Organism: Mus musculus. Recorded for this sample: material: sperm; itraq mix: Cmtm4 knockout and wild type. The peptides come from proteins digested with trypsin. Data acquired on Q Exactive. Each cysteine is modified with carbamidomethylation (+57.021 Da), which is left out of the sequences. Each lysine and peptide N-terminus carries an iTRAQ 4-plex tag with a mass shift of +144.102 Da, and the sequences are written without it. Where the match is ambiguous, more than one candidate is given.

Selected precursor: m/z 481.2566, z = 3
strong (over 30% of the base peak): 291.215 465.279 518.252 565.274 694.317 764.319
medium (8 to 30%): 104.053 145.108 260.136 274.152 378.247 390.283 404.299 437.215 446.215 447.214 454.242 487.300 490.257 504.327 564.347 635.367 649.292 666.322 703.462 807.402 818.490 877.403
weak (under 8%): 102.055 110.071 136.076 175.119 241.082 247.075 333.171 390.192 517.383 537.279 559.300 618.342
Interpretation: EYQELMNVK [high]
Mods: only the fixed ones
Calculated mass: 1440.7526 Da
Error: -3.2 ppm
Matched intensity: 46%
Bond coverage: 8 of 8
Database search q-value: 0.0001
Measured neutral mass: 1440.748 Da
Order not fixed by the main ion series: none
Fragment matches: 291.22 (y1 +K), 390.28 (y2 +V), 504.33 (y3 +N), 635.37 (y4 +M), 274.15 (b1 +E), 437.22 (b2 +Y), 565.27 (b3 +Q), 694.32 (b4 +E), 807.40 (b5 +L), 487.30 (y3-NH3), 618.34 (y4-NH3), 537.28 (a3), 666.32 (a4), 102.06 (imm. E), 104.05 (imm. M), 136.08 (imm. Y), 145.11 (whole tag)